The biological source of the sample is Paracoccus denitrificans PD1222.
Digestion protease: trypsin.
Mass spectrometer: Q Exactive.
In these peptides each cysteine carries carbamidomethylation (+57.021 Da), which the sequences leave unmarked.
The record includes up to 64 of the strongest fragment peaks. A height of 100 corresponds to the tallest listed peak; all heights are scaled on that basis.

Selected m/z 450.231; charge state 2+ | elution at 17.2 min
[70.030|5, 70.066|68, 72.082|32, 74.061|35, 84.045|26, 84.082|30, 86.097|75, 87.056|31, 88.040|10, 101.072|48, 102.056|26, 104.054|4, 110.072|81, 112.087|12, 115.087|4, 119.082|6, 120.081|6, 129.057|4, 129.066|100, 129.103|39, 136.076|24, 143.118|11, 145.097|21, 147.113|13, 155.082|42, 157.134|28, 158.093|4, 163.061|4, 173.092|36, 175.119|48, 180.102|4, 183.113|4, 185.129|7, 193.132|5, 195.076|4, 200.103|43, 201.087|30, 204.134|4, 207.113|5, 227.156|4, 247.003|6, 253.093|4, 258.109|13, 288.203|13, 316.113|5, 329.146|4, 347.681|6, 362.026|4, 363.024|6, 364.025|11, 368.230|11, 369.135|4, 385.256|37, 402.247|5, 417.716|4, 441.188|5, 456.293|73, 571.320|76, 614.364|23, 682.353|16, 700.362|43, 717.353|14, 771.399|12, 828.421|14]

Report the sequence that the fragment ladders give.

The neutral mass is 898.447 Da for the 2+ precursor at m/z 450.231.

Start at 19.018 (water plus a proton) and follow the y series from the C-terminus:
y1 175.119: +156.101 = R
y2 288.203: +113.084 = L/I
y3 385.256: +97.053 = P
y4 456.293: +71.037 = A
y5 571.320: +115.027 = D
y6 700.362: +129.042 = E
y7 771.399: +71.037 = A
y8 828.421: +57.022 = G
What is left from the last y ion to MH+: 71.03 = A

b series, read from the N-terminus, beginning at a proton (1.007):
b(n) 129.066: +128.059 = maybe Q, or A + G; order not shown
b(n) 200.103: +71.037 = A
b(n) 329.146: +129.043 = E

Calculated mass 898.451 Da; matched peptide AGAEDAPLR. Telling L from I takes more than these masses.

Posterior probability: 99%
Peak annotations: 175.119 [y_1] | 288.203 [y_2] | 385.256 [y_3] | 456.293 [y_4] | 571.320 [y_5] | 700.362 [y_6] | 771.399 [y_7] | 828.421 [y_8] | 129.066 [b_2] | 200.103 [b_3] | 329.146 [b_4] | 158.093 [y_1-NH3] | 368.230 [y_3-NH3] | 682.353 [y_6-H2O] | 101.072 [a_2] | 173.092 [int. AE-CO] | 201.087 [int. AE] | 258.109 [int. GAE] | 316.113 [int. AED] | 70.066 [P immonium] | 84.045 [E-H2O immonium] | 86.097 [L/I immonium] | 88.040 [D immonium] | 102.056 [E immonium] | 112.087 [R-NH3 immonium]